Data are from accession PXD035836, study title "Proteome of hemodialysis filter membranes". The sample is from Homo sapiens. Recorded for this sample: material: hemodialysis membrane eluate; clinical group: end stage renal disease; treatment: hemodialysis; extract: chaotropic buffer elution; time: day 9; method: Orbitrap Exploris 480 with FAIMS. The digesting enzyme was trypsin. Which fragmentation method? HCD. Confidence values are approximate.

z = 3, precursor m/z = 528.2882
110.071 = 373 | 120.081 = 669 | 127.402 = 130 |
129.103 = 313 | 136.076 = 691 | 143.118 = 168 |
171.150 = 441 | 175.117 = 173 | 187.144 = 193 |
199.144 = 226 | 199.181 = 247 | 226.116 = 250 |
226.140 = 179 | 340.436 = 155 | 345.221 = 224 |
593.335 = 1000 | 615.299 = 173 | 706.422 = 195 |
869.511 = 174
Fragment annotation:
* 593.335 = y(5)
* 136.076 = imm(Y)
* 120.081 = imm(F)
* 171.150 = a(2)
* 199.144 = b(2)
* 345.221 = y(3)
* 706.422 = y(6)
* 615.299 = b(6)
* 175.117 = y(1)
Peptide call: VVTEADVYITFGIR
P(correct): 90%
PTMs: none; Elemental formula: C73H115N17O22; Theoretical neutral mass: 1581.8403 Da; Mass error: +1.6 ppm; Source protein: Complement C5 (C5, P01031); Location: 259-272; Stretches of unproven order: T3-D6, V7-Y8, T10-F11, G12-I13